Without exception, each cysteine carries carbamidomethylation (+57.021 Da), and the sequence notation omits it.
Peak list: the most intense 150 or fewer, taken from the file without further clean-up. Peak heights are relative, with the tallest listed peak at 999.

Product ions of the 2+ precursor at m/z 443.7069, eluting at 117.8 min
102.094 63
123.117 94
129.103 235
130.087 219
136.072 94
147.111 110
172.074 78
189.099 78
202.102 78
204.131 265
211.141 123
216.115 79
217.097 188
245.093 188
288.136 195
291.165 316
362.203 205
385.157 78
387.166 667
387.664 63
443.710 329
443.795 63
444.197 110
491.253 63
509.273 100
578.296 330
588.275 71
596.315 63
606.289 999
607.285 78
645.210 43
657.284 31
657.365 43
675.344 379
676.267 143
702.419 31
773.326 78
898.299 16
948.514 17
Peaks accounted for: 147.11 y1, 204.13 y2, 291.17 y3, 362.20 y4, 509.27 y5, 676.27 y6, 773.33 y7, 387.17 y7(2+), 211.14 b2, 129.10 y1-H2O, 130.09 y1-NH3, 491.25 y5-H2O, 578.30 y6-H3PO4, 675.34 y7-H3PO4, 387.66 y7(2+) 13C
Possible identities:
  LPS(ph)FASGK	99%
Chemical formula: C37H60N9O14P
Theoretical neutral mass: 885.3997 Da
Precursor mass error: -0.5 ppm
Bond coverage: 7 of 7
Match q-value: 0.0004

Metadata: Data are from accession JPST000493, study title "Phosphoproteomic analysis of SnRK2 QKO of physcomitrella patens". Conditions of this sample: organism: Physcomitrella patens. The peptides come from proteins digested with trypsin. The mass spectrometer was TripleTOF 5600.